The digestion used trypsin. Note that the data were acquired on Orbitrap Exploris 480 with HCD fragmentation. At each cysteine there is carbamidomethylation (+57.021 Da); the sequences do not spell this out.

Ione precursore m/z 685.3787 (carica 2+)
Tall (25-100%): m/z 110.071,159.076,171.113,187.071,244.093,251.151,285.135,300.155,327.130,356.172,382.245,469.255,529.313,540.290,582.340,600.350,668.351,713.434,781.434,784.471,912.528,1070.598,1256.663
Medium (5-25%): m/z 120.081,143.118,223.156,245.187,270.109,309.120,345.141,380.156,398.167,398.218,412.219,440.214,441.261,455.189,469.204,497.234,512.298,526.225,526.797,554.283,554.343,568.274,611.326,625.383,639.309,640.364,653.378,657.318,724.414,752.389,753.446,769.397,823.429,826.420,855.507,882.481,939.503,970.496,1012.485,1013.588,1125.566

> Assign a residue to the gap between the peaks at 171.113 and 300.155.
They sit 129.042 apart, and that matches glutamate (E) (residue mass 129.043).

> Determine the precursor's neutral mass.
From (m/z − 1.00728) × 2 we get 1368.743 Da.

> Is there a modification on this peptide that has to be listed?
No modification to report.

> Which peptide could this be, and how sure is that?
LGEGTGAAIAFHLL
Estimated probability: 99%

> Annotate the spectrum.
imm(H) at 110.071, imm(F) at 120.081, a2 at 143.118, internal GT at 159.076, b2 at 171.113, internal GE at 187.071, internal HL-CO at 223.156, internal GEG at 244.093, y2 at 245.187, internal HL at 251.151, internal FH at 285.135, b3 at 300.155, internal GEGT at 345.141, internal AFH at 356.172, y3 at 382.245, internal FHL at 398.218, b5-H2O at 440.214, internal IAFH at 469.255, b6-H2O at 497.234, y11-H2O++ at 526.797, y4 at 529.313, b12-H2O++ at 554.283, b7-H2O at 568.274, y5 at 600.350, b8-H2O at 639.309, b8 at 657.318, y6 at 713.434, b9-H2O at 752.389, y7 at 784.471, b10-H2O at 823.429, y8 at 855.507, y9 at 912.528, b11-H2O at 970.496, y11 at 1070.598, b12 at 1125.566, y13 at 1256.663